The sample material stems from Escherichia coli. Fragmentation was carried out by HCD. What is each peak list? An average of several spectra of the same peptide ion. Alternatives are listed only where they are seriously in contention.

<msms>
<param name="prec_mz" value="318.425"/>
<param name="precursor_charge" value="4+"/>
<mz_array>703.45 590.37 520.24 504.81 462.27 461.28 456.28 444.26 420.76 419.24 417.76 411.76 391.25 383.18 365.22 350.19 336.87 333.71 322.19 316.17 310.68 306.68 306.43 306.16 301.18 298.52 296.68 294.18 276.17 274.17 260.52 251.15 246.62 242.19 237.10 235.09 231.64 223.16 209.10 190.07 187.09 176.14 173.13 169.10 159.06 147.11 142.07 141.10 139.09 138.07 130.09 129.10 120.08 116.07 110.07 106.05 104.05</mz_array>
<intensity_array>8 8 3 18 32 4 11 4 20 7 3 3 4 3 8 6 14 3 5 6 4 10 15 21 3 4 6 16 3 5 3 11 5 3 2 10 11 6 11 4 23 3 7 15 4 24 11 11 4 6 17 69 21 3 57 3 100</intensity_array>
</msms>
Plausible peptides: {"MMPAHIKPAFK": "99%"}
Modified residues: none; Monoisotopic mass: 1269.6726 Da; Matched intensity: 78%; Cleavages seen: 9 of 10; Protein match: Replicative helicase loader DnaC (dnaC, P0AEF0); Residues: 14-24; Order not fixed by the main ion series: none
Identified fragments:
104.05,immonium M
110.07,immonium H
120.08,immonium F
129.10,y1-H2O
130.09,y1-NH3
141.10,int PA-CO
147.11,y1
169.10,int PA
209.10,int AH
223.16,int HI-CO
231.64,y4++
235.09,a2
242.19,int IK
251.15,int HI
276.17,y2-H2O
294.18,y2
306.16,int PAH
316.17,int PAF
322.19,int AHI
336.87,y9+++
365.22,y3
419.24,int PAHI
420.76,y7++
444.26,y4-H2O
456.28,y8++
462.27,y4
504.81,y9++
590.37,y5
703.45,y6